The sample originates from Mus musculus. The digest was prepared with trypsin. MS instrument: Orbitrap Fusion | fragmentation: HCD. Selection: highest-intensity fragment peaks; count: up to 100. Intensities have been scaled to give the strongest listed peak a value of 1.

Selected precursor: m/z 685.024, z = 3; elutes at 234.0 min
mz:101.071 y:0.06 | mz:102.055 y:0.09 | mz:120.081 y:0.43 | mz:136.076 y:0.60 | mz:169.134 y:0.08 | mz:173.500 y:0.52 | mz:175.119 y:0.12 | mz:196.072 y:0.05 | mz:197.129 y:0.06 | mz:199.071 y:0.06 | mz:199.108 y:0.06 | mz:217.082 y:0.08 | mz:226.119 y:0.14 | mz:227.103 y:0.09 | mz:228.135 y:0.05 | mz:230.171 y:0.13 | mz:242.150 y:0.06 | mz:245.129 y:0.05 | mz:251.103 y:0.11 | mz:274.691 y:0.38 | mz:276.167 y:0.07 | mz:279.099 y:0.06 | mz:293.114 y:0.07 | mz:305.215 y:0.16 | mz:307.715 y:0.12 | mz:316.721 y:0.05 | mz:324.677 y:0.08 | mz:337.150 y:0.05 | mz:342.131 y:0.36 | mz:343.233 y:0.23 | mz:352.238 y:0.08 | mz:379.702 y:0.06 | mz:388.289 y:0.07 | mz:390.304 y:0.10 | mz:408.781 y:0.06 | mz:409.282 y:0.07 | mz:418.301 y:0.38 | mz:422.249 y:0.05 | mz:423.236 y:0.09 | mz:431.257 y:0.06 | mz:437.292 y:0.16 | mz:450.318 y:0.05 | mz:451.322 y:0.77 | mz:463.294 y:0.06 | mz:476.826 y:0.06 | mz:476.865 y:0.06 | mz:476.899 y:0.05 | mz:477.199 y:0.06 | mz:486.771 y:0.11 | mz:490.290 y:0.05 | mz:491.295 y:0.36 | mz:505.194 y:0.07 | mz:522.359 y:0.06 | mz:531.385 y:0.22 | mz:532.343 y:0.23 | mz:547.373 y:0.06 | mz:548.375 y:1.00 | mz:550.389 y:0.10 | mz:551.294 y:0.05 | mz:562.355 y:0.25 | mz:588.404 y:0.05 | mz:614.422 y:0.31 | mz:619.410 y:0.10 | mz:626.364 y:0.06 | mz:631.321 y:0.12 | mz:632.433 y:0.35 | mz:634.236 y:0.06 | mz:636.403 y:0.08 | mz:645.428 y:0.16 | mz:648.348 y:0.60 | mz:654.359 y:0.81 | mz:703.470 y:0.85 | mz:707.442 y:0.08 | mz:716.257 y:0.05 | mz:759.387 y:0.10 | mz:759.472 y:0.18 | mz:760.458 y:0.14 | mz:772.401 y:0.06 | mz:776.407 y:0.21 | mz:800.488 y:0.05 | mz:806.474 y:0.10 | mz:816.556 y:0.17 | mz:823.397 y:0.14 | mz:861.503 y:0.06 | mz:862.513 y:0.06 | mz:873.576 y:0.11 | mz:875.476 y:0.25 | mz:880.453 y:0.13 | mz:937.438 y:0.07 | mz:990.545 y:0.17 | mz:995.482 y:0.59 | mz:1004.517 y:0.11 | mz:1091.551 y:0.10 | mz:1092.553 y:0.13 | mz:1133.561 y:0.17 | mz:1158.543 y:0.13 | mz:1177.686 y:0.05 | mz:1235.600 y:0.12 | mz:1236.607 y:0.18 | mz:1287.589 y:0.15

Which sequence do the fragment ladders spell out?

Taking the precursor at m/z 685.024 with its charge of 3+, we get a neutral mass of 2052.050 Da.

Start at 19.018 (water plus a proton) and follow the y series from the C-terminus:
y1 451.322: +432.304 = K(+304.21)
y2 548.375: +97.053 = P
y3 619.410: +71.035 = A
The gap from the last y ion to the whole peptide (MH+) is 1433.65, which corresponds to an unread stretch

We read the b series from the N-terminus, starting from a proton (1.007):
b1 491.295: +490.288 = W with the terminal +304.21
b2 654.359: +163.064 = Y
b4 880.453: +226.094 = a gap that could be E + P
b5 995.482: +115.029 = D
b6 1158.543: +163.061 = Y
b7 1287.589: +129.046 = E

Joining the ladders at b 1287.589 and y 619.410: 147.07 = F

Combined: [+304.2071]-WY[226.094 Da]DYEFAPK[+304.2071]. These steps give only the mass of each gap.

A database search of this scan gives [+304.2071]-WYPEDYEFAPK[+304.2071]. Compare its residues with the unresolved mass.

226.094: PE, 226.095 by calculation
Calculated mass 2052.049 Da; observed 2052.050 Da.

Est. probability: 99%
Peak labels: 102.055 [imm. E], 120.081 [imm. F], 136.076 [imm. Y], 274.691 [y2++], 305.215 [tag ion], 342.131 [PED internal], 451.322 [y1], 491.295 [b1], 505.194 [YPED internal], 548.375 [y2], 619.410 [y3], 626.364 [a2], 634.236 [PEDYE internal], 654.359 [b2], 880.453 [b4], 995.482 [b5], 1158.543 [b6], 1287.589 [b7]